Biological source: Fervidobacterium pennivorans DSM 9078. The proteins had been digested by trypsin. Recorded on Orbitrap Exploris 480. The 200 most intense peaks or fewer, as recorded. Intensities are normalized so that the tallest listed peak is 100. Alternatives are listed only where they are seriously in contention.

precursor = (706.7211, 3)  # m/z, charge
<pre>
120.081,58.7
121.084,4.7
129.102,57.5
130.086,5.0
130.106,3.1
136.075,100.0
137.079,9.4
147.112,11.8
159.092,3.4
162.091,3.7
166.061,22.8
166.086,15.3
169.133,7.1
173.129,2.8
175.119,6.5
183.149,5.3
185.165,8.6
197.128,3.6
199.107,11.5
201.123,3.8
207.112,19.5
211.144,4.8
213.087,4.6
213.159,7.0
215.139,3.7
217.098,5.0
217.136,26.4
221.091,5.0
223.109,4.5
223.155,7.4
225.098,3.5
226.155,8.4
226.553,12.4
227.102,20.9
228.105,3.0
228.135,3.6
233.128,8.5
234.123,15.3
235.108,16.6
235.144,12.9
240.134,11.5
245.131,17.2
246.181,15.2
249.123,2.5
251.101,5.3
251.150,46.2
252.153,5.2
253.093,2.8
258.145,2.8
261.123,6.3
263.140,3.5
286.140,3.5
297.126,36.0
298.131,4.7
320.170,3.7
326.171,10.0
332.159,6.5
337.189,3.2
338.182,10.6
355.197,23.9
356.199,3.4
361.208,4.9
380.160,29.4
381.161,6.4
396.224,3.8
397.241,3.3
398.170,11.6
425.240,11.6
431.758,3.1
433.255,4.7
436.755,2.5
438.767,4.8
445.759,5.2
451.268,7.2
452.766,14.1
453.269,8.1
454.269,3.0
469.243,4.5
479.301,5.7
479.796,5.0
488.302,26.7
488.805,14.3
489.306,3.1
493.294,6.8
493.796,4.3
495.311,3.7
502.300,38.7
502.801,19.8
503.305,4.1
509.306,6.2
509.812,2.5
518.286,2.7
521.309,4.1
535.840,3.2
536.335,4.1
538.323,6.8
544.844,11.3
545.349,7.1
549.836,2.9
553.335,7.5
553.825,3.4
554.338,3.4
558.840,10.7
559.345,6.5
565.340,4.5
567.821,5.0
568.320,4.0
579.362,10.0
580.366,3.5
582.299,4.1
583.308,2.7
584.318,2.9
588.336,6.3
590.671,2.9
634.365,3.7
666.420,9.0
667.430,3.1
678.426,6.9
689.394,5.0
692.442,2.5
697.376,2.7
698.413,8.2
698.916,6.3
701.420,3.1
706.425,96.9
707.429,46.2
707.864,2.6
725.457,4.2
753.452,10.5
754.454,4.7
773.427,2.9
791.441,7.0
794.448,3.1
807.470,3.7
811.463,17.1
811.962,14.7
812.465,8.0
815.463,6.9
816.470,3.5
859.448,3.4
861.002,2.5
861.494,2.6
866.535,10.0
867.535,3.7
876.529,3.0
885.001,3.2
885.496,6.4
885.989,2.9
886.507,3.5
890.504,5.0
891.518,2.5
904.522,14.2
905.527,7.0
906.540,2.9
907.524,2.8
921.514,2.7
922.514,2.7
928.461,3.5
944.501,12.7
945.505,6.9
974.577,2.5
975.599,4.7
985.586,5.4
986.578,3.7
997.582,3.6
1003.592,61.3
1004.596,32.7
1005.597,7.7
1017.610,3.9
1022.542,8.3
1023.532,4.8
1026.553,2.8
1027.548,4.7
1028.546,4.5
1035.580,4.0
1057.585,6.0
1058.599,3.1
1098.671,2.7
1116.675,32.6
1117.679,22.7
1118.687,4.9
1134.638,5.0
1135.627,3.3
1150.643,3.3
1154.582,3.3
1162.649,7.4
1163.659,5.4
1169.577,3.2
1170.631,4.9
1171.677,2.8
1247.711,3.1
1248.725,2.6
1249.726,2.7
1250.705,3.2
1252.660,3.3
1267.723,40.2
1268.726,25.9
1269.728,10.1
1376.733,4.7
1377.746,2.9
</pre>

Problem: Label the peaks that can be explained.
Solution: y1 (147.112), y2 (246.181), y3 (361.208), y5 (588.336), y6 (701.420), y7 (815.463), y8 (944.501), y9 (1057.585), y11 (1267.723), y11++ (634.365), y12++ (698.413), y14++ (811.463), y15++ (861.002), b2 (235.108), b3 (398.170), y1-H2O (129.102), y1-NH3 (130.086), y11-H2O (1249.726), y11-NH3 (1250.705), b2-H2O (217.098), b3-H2O (380.160), a2 (207.112), int. VPE (326.171), int. PEK-H2O (337.189), int. PEK (355.197), int. PLIE (453.269), int. VPEK (454.269), Imm-F (120.081), Imm-Y (136.075), Imm-F iso1 (121.084), y1-H2O iso1 (130.106), Imm-Y iso1 (137.079), int. PEK iso1 (356.199), b3-H2O iso1 (381.161), y12++ iso1 (698.916), y14++ iso1 (811.962), y14++ iso2 (812.465), y7 iso1 (816.470), y8 iso1 (945.505), y11 iso1 (1268.726), y11 iso2 (1269.728)

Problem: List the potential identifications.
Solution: FSYVPEKPLIENLNIDVK (prob. 99%)

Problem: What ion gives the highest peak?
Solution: The peak at m/z 136.075 is the ion Imm-Y, which here means the immonium ion of tyrosine.

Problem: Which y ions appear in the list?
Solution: y1, y2, y3, y5, y6, y7, y8, y9, y11, y12, y14 and y15.

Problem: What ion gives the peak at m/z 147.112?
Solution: The peak at m/z 147.112 is y1: the last residue (K), charge 1+.

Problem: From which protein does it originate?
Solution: ABC-type multidrug transport system, ATPase and permease component (Ferpe_0389, H9UAI6), residues 401 to 418.